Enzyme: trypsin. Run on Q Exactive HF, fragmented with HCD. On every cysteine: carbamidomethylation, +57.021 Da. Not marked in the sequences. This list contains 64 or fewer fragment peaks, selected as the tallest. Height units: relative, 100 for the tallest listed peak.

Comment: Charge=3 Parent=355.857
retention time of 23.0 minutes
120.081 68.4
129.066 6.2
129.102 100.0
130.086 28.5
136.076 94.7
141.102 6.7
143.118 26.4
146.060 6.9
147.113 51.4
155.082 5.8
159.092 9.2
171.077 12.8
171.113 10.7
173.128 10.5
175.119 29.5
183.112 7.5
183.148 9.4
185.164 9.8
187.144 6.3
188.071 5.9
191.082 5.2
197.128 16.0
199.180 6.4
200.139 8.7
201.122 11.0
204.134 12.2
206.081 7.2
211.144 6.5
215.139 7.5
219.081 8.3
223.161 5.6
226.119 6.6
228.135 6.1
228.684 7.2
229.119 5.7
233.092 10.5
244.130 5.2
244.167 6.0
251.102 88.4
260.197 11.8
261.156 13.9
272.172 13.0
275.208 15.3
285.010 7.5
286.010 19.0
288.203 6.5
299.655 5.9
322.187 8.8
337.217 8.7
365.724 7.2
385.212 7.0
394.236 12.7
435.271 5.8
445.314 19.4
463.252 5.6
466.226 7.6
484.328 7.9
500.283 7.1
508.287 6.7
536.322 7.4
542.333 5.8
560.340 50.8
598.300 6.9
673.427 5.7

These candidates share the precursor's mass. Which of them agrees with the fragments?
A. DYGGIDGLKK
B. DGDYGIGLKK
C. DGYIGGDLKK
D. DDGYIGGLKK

Candidate A. Matched b and y ions: 9 for A, 4 for B, 4 for C and 4 for D.

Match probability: 0.99
Peak annotations:
mz,ion
129.102,y1-H2O
130.086,y1-NH3
136.076,imm. Y
147.113,y1
223.161,y4^2
228.135,int(GGI)
251.102,a2
275.208,y2
337.217,y6^2
365.724,y7^2
394.236,y8^2
445.314,y4
542.333,y5-H2O
560.340,y5
673.427,y6